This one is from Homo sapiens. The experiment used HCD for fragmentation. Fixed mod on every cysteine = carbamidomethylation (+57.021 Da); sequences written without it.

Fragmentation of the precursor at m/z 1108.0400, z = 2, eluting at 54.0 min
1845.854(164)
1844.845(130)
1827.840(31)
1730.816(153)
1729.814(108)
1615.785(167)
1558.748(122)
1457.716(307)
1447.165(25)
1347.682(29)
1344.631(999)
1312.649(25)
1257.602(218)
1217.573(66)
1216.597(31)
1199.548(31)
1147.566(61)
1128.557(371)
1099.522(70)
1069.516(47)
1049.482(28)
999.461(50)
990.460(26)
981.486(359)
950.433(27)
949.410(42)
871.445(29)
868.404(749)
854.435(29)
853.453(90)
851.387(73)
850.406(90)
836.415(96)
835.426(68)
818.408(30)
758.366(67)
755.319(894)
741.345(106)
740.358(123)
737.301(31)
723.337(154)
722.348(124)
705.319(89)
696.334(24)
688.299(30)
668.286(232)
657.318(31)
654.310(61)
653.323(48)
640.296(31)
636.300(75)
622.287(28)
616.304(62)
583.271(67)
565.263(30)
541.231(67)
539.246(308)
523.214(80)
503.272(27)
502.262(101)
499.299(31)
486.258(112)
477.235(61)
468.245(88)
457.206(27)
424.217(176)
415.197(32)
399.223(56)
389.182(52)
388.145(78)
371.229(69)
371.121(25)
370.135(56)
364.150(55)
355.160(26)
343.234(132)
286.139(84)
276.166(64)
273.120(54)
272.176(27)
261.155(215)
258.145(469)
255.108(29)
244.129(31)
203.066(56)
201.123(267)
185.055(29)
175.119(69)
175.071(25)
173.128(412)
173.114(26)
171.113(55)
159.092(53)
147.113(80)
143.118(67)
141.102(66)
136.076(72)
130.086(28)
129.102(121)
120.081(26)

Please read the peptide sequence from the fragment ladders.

Taking the precursor at m/z 1108.0400 with its charge of 2+, we get a neutral mass of 2214.065 Da.

From a start of water plus a proton (19.018), the y ions read from the C-terminal end:
y1 147.113: +128.095 = K
y2 261.155: +114.042 = N
y3 424.217: +163.062 = Y
y4 539.246: +115.029 = D
y5 668.286: +129.040 = E
y6 755.319: +87.033 = S
y7 868.404: +113.085 = L/I
y8 981.486: +113.082 = L/I
y9 1128.557: +147.071 = F
y10 1257.602: +129.045 = E
y11 1344.631: +87.029 = S
y12 1457.716: +113.085 = L/I
y13 1558.748: +101.032 = T
y14 1615.785: +57.037 = G
y15 1729.814: +114.029 = N
y16 1844.845: +115.031 = D
MH+ exceeds the last y ion by 370.23, corresponding to an open gap

b series (read from the N-terminus; start 1.007, a proton):
b2 201.123: +200.116 = a gap (could be L/I + S, or T + V, in either order)
b3 258.145: +57.022 = G
b4 371.229: +113.084 = L/I
b5 486.258: +115.029 = D
b7 657.318: +171.060 = a gap (could be G + N, in either order)
b8 758.366: +101.048 = T
b9 871.445: +113.079 = L/I
b ion 1347.682: +476.237 = an open gap

That gives [gap 200.116]GLDNGTLSEFLLSEDYNK; these steps do not settle the rest. L stands for leucine or isoleucine, which have the same mass.

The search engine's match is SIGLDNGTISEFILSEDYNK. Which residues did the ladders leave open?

200.116 Da is SI, whose residues add up to 200.116.
Total: 2214.069 Da calculated, 2214.065 Da from the precursor.

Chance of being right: 99%
Fragment matches: 120.081 = imm. F; 129.102 = y1-H2O; 130.086 = y1-NH3; 136.076 = imm. Y; 143.118 = internal IG-CO; 147.113 = y1; 171.113 = internal IG; 173.128 = a2; 201.123 = b2; 244.129 = y2-NH3; 255.108 = internal NGT-H2O; 258.145 = b3; 261.155 = y2; 273.120 = internal NGT; 286.139 = internal GLD; 343.234 = a4; 364.150 = internal SEF; 371.229 = b4; 388.145 = internal DNGT; 399.223 = internal IGLD; 424.217 = y3; 468.245 = b5-H2O; 477.235 = internal ISEF; 486.258 = b5; 539.246 = y4; 583.271 = b6-NH3; 640.296 = b7-NH3; 657.318 = b7; 668.286 = y5; 737.301 = y6-H2O; 740.358 = b8-H2O; 741.345 = b8-NH3; 755.319 = y6; 758.366 = b8; 851.387 = y7-NH3; 868.404 = y7; 871.445 = b9; 981.486 = y8; 999.461 = y18-NH3^2; 1069.516 = b11-H2O; 1099.522 = precursor-NH3^2; 1128.557 = y9; 1216.597 = b12-H2O; 1217.573 = b12-NH3; 1257.602 = y10; 1344.631 = y11; 1347.682 = b13; 1457.716 = y12; 1558.748 = y13; 1615.785 = y14; 1729.814 = y15; 1730.816 = y15+i; 1827.840 = y16-NH3; 1844.845 = y16; 1845.854 = y16+i